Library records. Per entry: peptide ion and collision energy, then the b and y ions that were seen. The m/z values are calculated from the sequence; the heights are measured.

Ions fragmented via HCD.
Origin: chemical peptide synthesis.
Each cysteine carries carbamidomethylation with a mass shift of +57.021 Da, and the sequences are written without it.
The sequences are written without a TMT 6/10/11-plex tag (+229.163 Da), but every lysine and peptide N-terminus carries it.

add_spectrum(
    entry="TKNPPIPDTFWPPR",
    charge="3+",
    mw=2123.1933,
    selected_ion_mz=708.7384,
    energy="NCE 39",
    mzs=np.array([175.1190,272.1717,331.2179,344.7415,369.2245,401.7630,450.2894,498.8158,508.2534,661.3976,688.4758,702.3722,711.9215,785.4557,802.5187,803.4199,899.5715,918.4468,1015.4996,1109.7083,1128.5836,1225.6365,1322.6892]),
    intensities=np.array([10,4,5,11,24,100,52,5,1,8,3,3,5,2,14,22,2,3,23,2,2,5,5]),
    label=["y1","y2","b1","b2^2+","y3","b3^2+","b4^2+","b5^2+","y8^2+","b8^2+","b2","y5","b9^2+","b10^2+","b3","y6","b4","y7","y8","b6","y9","y10","y11"]
)

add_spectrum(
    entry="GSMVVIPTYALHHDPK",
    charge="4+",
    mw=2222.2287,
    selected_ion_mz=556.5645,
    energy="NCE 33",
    mzs=np.array([237.1679,363.2108,374.2237,376.2757,431.7403,469.9243,473.3285,488.2823,505.2642,507.6190,523.8008,588.3555,604.3326,605.3325,655.8564,703.4010,704.3828,725.4144,760.9248,810.4590,816.4851,862.4733]),
    intensities=np.array([1,3,2,14,11,22,47,4,14,1,6,11,55,28,11,70,100,9,4,1,10,5]),
    label=["y2^2+","y4^2+","b2","y1","y5^2+","y10^3+","y2","y6^2+","b3","y11^3+","y7^2+","y3","b4","y8^2+","y9^2+","b5","y10^2+","y4","y11^2+","y12^2+","b6","y5"]
)

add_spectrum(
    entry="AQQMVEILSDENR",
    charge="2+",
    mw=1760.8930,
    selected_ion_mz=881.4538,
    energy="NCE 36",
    mzs=np.array([175.1190,289.1619,301.2073,418.2045,429.2659,533.2314,557.3245,620.2634,688.3650,733.3475,787.4333,846.4316,916.4760,975.4742,1029.5601,1074.5426,1142.6440,1205.5830,1229.6761,1333.6416,1344.7031,1461.7002,1473.7456]),
    intensities=np.array([55,55,64,100,47,11,59,23,63,19,51,36,95,22,54,35,22,36,8,23,26,22,5]),
    label=["y1","y2","b1","y3","b2","y4","b3","y5","b4","y6","b5","y7","b6","y8","b7","y9","b8","y10","b9","y11","b10","y12","b11"]
)

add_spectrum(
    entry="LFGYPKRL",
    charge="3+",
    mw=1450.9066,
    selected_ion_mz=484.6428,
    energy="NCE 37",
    mzs=np.array([132.1019,288.2030,343.2543,371.7605,453.2921,481.8029,490.3227,547.3442,555.3371,582.8627,710.4075,742.5137,962.5984,1109.6669]),
    intensities=np.array([2,3,33,8,2,9,21,100,42,25,26,6,4,4]),
    label=["y1","y2","b1","y4^2+","y5^2+","y6^2+","b2","b3","y7^2+","b6^2+","b4","y4","y6","y7"]
)

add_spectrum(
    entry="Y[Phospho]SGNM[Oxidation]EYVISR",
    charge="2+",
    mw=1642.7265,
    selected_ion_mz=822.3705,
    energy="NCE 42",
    mzs=np.array([175.1190,262.1510,375.2350,473.1999,474.3035,560.2319,617.2534,637.3668,731.2963,766.4094,878.3317,1007.3743,1170.4376]),
    intensities=np.array([100,44,30,48,23,19,19,48,59,23,4,12,5]),
    label=["y1","y2","y3","b1","y4","b2","b3","y5","b4","y6","b5","b6","b7"]
)

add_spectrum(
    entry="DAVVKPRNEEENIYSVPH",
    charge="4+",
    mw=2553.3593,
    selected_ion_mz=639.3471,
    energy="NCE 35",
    mzs=np.array([156.0768,253.1295,345.1971,352.1979,416.2343,439.2299,486.3181,489.9610,515.3027,532.9752,575.9894,602.2933,612.8951,614.0037,651.6984,706.0528,734.4378,735.0635,768.0863,798.9591,863.4804,920.5019,977.0439,1058.5756,1102.0916]),
    intensities=np.array([70,100,6,1,3,1,10,4,3,5,13,2,1,88,44,15,2,15,1,2,5,41,14,4,3]),
    label=["y1","y2","b1","y3","b2","y4","b5^2+","b9^3+","b3","b10^3+","b11^3+","y5","b7^2+","b12^3+","b13^3+","b14^3+","b9^2+","b15^3+","b16^3+","b10^2+","b11^2+","b12^2+","b13^2+","b14^2+","b15^2+"]
)

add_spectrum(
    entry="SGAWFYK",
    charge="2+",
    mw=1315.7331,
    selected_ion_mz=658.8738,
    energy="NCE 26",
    mzs=np.array([317.2022,374.2237,376.2757,445.2608,539.3391,631.3401,686.4075,778.4086,872.4868,941.4719,943.5239,1000.5453]),
    intensities=np.array([36,17,96,61,54,100,59,45,61,31,13,48]),
    label=["b1","b2","y1","b3","y2","b4","y3","b5","y4","b6","y5","y6"]
)

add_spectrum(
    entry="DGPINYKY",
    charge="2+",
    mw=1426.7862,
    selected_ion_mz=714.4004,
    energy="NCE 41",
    mzs=np.array([345.1971,402.2186,499.2714,539.3391,612.3555,623.8635,702.4024,726.3984,816.4453,889.4617,929.5294,1026.5822,1083.6036]),
    intensities=np.array([100,59,35,52,41,5,29,81,39,26,7,9,37]),
    label=["b1","b2","b3","y2","b4","b7^2+","y3","b5","y4","b6","y5","y6","y7"]
)